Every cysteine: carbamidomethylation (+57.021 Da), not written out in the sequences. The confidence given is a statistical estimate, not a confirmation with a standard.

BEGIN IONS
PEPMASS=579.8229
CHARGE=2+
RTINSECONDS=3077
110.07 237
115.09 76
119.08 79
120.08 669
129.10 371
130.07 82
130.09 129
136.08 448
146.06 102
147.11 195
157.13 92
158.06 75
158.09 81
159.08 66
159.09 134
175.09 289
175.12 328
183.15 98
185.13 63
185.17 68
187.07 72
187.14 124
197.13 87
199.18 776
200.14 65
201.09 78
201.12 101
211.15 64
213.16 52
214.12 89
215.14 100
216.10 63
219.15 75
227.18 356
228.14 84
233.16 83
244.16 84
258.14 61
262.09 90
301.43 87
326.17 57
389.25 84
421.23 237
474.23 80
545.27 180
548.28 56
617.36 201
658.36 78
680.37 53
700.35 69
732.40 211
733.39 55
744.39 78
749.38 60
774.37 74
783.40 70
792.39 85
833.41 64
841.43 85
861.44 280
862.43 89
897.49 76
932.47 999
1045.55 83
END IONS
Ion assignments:
- y1, 175.12
- y3, 389.25
- y5, 617.36
- y6, 732.40
- y7, 861.44
- y8, 932.47
- y9, 1045.55
- b2, 227.18
- y1-NH3, 158.09
- a2, 199.18
Match: LLAEDLDTIR
Probability correct: 99%
Other contenders: none
Formula: C50H87N13O18 | Calculated mass: 1157.6292 Da | Error: +1.8 ppm | Explained intensity: 35% | Backbone bonds with an ion: 7 of 9 | Organism: Danio rerio | Observed mass: 1157.631 Da | Stretches of unproven order: L6-D7, T8-I9

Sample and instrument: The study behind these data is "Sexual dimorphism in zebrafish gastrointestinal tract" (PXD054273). Organism of origin: Danio rerio. For digestion, trypsin was used. Spectra were recorded on Q Exactive HF using HCD fragmentation.